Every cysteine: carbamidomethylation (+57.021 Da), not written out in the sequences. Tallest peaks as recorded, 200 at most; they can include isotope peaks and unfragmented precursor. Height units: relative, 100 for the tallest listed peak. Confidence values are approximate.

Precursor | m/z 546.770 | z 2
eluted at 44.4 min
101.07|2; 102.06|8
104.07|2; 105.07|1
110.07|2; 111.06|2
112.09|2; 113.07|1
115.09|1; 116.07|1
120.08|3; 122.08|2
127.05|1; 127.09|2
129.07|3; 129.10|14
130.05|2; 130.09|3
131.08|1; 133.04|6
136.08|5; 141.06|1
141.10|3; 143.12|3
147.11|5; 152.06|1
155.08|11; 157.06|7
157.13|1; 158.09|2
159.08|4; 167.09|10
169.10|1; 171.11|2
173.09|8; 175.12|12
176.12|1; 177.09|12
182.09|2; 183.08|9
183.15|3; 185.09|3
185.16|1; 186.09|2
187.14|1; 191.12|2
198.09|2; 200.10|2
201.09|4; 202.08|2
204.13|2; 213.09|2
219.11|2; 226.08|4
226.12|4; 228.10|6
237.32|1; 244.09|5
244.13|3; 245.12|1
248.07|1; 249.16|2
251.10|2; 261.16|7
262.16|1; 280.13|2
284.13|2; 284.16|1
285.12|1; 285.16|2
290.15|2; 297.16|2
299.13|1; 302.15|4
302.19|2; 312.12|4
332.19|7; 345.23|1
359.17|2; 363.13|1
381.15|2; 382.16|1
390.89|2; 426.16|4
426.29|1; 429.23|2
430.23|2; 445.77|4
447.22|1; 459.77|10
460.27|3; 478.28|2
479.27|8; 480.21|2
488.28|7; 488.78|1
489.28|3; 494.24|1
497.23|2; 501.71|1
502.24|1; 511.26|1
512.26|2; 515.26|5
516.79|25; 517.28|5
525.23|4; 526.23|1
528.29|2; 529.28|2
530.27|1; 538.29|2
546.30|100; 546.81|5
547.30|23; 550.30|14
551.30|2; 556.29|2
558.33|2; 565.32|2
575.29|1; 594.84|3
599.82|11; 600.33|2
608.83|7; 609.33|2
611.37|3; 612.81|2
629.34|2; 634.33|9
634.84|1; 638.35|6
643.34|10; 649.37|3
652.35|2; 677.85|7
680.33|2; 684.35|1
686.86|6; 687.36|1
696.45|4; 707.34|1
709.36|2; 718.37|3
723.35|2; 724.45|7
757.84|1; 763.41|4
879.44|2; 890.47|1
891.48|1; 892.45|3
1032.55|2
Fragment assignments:
| m/z | ion |
|---|---|
| 102.06 | a1 |
| 120.08 | immonium F |
| 129.10 | y1-H2O |
| 130.09 | y1-NH3 |
| 147.11 | y1 |
| 173.09 | a2 |
| 183.08 | b2-H2O |
| 201.09 | b2 |
| 244.13 | y2-NH3 |
| 261.16 | y2 |
| 285.16 | int. NVA |
| 290.15 | int. AFA |
| 312.12 | b3-H2O |
| 332.19 | y3 |
| 426.16 | b4-H2O |
| 525.23 | b5-H2O |
| 550.30 | y5 |
| 551.30 | y5 isotope |
| 649.37 | y6 |
| 763.41 | y7 |
| 892.45 | y8 |
Hits:
- EAENVAFANK	firm
Mods: none
Formula: C47H73N13O17
Matched intensity: 17%
Bonds covered: 7 of 9
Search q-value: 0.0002
Protein: E3 ubiquitin-protein ligase RNF213 (RNF213, Q63HN8)
Residues: 2466-2475
Order taken from the database: E1-A2, A6-F7

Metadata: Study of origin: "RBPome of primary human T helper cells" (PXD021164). Species of origin: Homo sapiens. Experimental condition: material: CD4+ T helper cells (TH0 culture); treatment: UV crosslinking; extract: oligo-dT RNA interactome capture eluate, RNase treated. The peptides come from proteins digested with trypsin. Instrument = Q Exactive HF; fragmentation = HCD.